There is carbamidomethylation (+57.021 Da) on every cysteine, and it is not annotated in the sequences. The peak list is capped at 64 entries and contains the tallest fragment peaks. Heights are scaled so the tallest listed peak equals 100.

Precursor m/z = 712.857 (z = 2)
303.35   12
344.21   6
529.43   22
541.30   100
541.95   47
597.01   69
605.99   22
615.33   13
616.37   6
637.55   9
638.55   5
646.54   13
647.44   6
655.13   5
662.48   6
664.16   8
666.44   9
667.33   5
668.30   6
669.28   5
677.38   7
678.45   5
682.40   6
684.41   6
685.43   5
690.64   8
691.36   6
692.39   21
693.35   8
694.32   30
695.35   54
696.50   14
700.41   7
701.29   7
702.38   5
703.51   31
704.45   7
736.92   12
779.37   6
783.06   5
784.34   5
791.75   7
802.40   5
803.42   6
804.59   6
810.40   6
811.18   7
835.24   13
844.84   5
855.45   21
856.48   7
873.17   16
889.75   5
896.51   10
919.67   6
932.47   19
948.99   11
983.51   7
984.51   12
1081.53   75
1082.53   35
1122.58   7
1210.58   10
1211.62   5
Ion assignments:
mz,ion
303.35,y2
529.43,y4
692.39,y5
855.45,y6
984.51,y7
1081.53,y8
541.30,y8++
1210.58,y9
605.99,y9++
662.48,y10++
344.21,b3
896.51,b7
1122.58,b9
597.01,y9-H2O++
703.51,p-H2O++
693.35,y5 M+1
856.48,y6 M+1
1082.53,y8 M+1
1211.62,y9 M+1
Likeliest peptide: TLEPEYYPEKR
Estimated confidence: 99%
PTMs: none; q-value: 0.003; Neutral mass: 1423.699 Da; Peptide ends: one end was not made by the enzyme

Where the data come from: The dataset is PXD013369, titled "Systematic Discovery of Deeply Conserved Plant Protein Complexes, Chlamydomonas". Source species: Chlamydomonas reinhardtii. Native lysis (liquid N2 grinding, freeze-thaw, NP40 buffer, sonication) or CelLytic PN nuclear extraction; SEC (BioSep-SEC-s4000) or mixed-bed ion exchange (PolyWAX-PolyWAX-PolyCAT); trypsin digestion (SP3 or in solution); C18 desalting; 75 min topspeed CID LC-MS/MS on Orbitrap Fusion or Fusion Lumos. Recorded for this sample: run type: fraction series; material: whole cells; fraction: 50. Digestion enzyme: trypsin. Fragmentation mode: CID. MS2 resolution: low (0.5 m/z tolerance).